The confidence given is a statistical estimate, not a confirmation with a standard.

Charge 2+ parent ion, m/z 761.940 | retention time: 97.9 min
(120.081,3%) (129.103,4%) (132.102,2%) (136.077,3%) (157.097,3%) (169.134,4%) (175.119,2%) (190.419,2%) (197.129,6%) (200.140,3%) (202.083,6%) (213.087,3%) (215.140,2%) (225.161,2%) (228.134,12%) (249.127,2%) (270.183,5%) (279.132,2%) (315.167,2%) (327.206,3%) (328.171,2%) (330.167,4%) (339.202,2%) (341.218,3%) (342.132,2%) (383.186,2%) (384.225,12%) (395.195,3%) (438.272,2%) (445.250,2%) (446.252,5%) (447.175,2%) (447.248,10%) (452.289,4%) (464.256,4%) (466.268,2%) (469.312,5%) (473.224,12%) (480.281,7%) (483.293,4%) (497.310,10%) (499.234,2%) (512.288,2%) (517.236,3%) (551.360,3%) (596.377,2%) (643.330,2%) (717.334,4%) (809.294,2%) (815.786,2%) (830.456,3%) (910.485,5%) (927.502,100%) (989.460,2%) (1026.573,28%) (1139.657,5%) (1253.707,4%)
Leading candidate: GVINIVPGSGGLVGQR (prob. 90%)
Elemental formula: C66H115N21O20
Bond coverage: 7 of 15
Protein match: 10-formyltetrahydrofolate dehydrogenase (aldh1l2, A0A8M1RK21)
Position in protein: 642-657
Precursor neutral mass: 1521.865 Da
Order not fixed by the main ion series: G1-V2, G8-Q15
Annotated peaks:
m/z 129.103: a2
m/z 157.097: b2
m/z 169.134: VP-CO internal
m/z 175.119: y1
m/z 197.129: VP internal
m/z 200.140: IN-CO internal
m/z 202.083: GSG internal
m/z 228.134: IN internal
m/z 270.183: b3
m/z 315.167: SGGL internal
m/z 327.206: VIN internal
m/z 341.218: INI internal
m/z 384.225: b4
m/z 464.256: y10 2+
m/z 469.312: a5
m/z 480.281: b5-NH3
m/z 497.310: b5
m/z 596.377: b6
m/z 830.456: y9
m/z 910.485: y10-NH3
m/z 927.502: y10
m/z 1026.573: y11
m/z 1139.657: y12
m/z 1253.707: y13

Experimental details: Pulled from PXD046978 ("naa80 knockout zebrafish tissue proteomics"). The sample was prepared from Danio rerio. Digestion protease: trypsin. The instrument in this experiment was Orbitrap Exploris 480; ions were fragmented by HCD.